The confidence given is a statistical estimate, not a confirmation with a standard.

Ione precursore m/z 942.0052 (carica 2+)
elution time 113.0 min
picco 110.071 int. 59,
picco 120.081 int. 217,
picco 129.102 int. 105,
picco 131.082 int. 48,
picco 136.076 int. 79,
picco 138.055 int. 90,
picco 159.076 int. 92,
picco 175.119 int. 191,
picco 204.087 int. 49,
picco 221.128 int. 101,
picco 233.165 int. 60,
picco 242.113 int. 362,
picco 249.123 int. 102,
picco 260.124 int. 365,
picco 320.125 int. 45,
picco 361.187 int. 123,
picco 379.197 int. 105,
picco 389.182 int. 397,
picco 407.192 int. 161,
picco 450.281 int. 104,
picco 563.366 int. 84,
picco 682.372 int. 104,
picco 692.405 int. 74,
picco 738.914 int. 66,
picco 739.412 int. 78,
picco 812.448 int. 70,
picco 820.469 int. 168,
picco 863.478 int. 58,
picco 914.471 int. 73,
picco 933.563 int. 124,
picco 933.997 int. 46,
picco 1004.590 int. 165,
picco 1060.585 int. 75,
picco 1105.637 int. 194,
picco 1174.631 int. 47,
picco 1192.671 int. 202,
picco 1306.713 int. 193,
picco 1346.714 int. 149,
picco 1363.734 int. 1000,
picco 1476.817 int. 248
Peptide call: SATFIGNSTAIQELFKR
Probability correct: 99%
Calculated monoisotopic mass: 1881.9949 Da
Precursor mass error: +0.5 ppm
Matched intensity: 83%
Bond coverage: 13 of 16
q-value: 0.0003
Observed mass: 1881.996 Da
Termini: one end was not made by the enzyme
Ions assigned:
120.081 → imm(F)
131.082 → a2
159.076 → b2
175.119 → y1
221.128 → int. TF-CO
242.113 → b3-H2O
249.123 → int. TF
260.124 → b3
379.197 → a4
389.182 → b4-H2O
407.192 → b4
450.281 → y3
563.366 → y4
682.372 → y12++
692.405 → y5
738.914 → y13++
739.412 → y13++ 13C
812.448 → y14++
820.469 → y6
1004.590 → y8
1105.637 → y9
1192.671 → y10
1306.713 → y11
1346.714 → y12-NH3
1363.734 → y12
1476.817 → y13

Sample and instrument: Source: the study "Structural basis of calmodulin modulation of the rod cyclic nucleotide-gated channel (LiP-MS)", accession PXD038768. The sample comes from Bos taurus. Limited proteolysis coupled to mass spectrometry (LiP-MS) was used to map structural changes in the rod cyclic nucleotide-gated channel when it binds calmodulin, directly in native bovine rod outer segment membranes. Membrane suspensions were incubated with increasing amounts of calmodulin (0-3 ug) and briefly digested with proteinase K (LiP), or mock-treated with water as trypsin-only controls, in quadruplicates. The sample: material: rod outer segment membranes. For digestion, trypsin was used. Precursors were fragmented using HCD; instrument: Orbitrap Exploris 480.